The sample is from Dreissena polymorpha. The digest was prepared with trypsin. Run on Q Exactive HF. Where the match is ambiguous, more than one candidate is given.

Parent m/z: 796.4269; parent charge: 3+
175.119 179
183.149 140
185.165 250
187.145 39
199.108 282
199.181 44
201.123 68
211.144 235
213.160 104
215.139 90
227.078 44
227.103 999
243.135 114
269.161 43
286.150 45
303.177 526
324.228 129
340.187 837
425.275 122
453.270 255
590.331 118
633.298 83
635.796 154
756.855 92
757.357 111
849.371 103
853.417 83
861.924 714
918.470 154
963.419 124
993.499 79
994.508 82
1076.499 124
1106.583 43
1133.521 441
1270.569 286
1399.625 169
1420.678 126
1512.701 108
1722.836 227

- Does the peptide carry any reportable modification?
  No.

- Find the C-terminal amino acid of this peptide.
  Arginine, written R.

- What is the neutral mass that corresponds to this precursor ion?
  It comes to 2386.259 Da, via (m/z − 1.00728) × 3.

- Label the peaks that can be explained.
  175.119 y1 +R | 303.177 y2 +Q | 633.298 y5 +QSD | 849.371 y7 +SE | 963.419 y8 +N | 1076.499 y9 +L | 1133.521 y10 +G | 1270.569 y11 +H | 635.796 y11++ | 1399.625 y12 +E | 1512.701 y13 +L | 756.855 y13++ | 1722.836 y15 +PI | 861.924 y15++ | 918.470 y16++ +I | 213.160 b2 +VL | 286.150 y2-NH3 | 853.417 y15-NH3++ | 185.165 a2 | 183.149 int LP-CO | 199.108 int PE-CO | 211.144 int LP | 215.139 int EI-CO | 227.103 int PE | 243.135 int EI | 324.228 int IIP | 340.187 int LPE | 453.270 int LPEI | 590.331 int PILEH | 757.357 y13++ isotope

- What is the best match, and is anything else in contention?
  - VLPEIIPILEHGLNSEQSDQR	0.99

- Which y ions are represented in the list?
  y1, y2, y5, y7, y8, y9, y10, y11, y12, y13, y15 and y16.

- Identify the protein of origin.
  Uncharacterized protein (DPMN_011179, A0A9D4N029), residues 23 to 43.